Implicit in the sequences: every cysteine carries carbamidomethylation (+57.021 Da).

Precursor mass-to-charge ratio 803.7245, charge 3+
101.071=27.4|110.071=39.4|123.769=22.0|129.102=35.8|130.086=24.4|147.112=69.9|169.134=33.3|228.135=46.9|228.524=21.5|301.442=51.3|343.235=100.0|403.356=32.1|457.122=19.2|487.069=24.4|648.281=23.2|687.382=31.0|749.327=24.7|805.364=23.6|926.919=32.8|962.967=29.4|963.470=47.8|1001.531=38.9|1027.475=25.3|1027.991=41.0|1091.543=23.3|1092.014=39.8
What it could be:
  LNQETAIRDDHDSNIESQPVK [0.90]
Calculated monoisotopic mass: 2408.1568 Da
Share of listed intensity explained: 57%
Bonds covered: 7 of 20
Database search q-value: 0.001
Measured neutral mass: 2408.152 Da
Residues whose order the peaks leave open: L1-N2, T5-D12, S13-N14, I15-Q18, P19-V20
Identified fragments: 101.071 = immonium Q, 110.071 = immonium H, 129.102 = y1-H2O, 130.086 = y1-NH3, 147.112 = y1, 228.135 = b2, 343.235 = y3, 805.364 = b14²⁺, 962.967 = y17²⁺, 963.470 = y17²⁺+i, 1001.531 = y9, 1027.475 = y18²⁺, 1091.543 = y19²⁺

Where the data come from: This one is from Sus scrofa domesticus. Proteolysis: trypsin. Instrument: Q Exactive HF; fragmentation: HCD.